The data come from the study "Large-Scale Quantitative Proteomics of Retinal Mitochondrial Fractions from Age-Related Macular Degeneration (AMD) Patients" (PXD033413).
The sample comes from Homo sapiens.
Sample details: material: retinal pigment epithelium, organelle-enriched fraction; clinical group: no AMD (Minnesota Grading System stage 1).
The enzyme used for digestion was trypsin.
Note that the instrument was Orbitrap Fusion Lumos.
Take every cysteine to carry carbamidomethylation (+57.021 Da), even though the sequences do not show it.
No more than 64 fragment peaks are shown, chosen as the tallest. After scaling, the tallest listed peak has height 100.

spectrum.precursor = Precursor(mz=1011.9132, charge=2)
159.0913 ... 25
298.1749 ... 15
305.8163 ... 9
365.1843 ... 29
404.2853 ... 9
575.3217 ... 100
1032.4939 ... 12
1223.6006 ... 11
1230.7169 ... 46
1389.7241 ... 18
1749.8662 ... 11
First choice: WDSDNDEENEDVPISMK (possible)
Measured neutral mass: 2021.812 Da
Peak assignments: 365.18 [y3], 575.32 [y5], 1032.49 [y9], 298.17 [int PIS], 159.09 [Imm-W]